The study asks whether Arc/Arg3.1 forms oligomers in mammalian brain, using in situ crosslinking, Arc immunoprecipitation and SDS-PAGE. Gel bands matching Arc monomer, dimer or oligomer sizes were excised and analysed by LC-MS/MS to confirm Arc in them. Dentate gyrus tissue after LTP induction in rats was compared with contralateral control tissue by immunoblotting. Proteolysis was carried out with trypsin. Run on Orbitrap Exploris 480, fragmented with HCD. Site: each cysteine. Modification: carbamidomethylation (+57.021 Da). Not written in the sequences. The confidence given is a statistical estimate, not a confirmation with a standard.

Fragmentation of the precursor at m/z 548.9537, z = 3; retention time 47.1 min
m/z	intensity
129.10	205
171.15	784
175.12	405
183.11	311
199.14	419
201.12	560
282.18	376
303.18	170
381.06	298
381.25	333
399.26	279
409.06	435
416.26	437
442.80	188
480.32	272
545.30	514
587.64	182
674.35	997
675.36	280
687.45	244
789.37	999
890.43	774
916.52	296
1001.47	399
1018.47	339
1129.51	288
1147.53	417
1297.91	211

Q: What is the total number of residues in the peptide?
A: Peptide length = 14 residues.

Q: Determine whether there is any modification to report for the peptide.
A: No, there is none to report.

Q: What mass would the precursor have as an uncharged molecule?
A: It comes to 1643.839 Da, via (m/z − 1.00728) × 3.

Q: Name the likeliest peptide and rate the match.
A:
  VVVTVEQTDEELQR (0.99)

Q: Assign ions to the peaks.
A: a2 (171.15); y1 (175.12); VT-H2O internal (183.11); b2 (199.14); VT internal (201.12); y2 (303.18); b4-H2O (381.25); b4 (399.26); y3 (416.26); b5-H2O (480.32); y4 (545.30); y5 (674.35); y6 (789.37); y7 (890.43); y8-NH3 (1001.47); y8 (1018.47); y9-H2O (1129.51); y9 (1147.53)

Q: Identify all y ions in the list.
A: y1, y2, y3, y4, y5, y6, y7, y8 and y9.

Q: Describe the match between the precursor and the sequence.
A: The computed m/z is 548.9528; the error is therefore +1.6 ppm.

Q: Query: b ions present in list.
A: b2 and b4.

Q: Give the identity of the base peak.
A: m/z 789.37 represents y6, namely the last 6 residues (DEELQR), charge 1+.